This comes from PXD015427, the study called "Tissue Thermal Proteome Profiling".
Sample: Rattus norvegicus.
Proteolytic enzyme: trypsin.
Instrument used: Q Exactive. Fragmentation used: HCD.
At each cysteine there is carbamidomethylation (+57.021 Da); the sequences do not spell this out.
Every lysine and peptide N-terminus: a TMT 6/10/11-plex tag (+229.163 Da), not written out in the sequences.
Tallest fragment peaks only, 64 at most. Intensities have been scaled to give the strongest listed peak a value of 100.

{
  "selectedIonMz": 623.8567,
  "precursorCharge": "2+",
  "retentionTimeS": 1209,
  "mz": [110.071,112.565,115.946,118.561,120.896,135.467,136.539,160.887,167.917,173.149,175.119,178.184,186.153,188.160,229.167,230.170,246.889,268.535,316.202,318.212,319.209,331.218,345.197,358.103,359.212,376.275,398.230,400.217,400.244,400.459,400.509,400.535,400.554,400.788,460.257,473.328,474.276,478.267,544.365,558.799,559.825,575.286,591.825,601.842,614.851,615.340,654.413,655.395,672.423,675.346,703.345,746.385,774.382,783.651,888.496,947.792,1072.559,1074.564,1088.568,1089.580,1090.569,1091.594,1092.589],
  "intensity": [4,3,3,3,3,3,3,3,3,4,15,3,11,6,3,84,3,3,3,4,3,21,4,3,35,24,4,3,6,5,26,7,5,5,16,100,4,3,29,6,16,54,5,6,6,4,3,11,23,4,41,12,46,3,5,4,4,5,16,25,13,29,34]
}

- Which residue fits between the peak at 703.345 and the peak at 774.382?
  The observed gap, 71.037, agrees with the residue mass of alanine (A), 71.037.

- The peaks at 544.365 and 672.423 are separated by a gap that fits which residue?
  For a gap of 128.058, the match is glutamine (Q), with residue mass 128.059.

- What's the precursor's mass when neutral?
  1245.699 Da, the result of (m/z minus 1.00728) times 2.

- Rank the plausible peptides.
  ETN(+0.98)QAPK
P(correct): 99%

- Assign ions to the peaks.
  - y1, 376.275
- y2, 473.328
- y3, 544.365
- y4, 672.423
- y6, 888.496
- b1, 359.212
- b2, 460.257
- b3, 575.286
- b4, 703.345
- b5, 774.382
- y4-H2O, 654.413
- y4-NH3, 655.395
- a1, 331.218
- a4, 675.346
- a5, 746.385
- prec-H2O++, 614.851
- prec-NH3++, 615.340
- whole tag, 230.170

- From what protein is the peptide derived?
  Leucine-rich repeat-containing protein 59 (Lrrc59, Q5RJR8), residues 220 to 226.

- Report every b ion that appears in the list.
  b1, b2, b3, b4 and b5.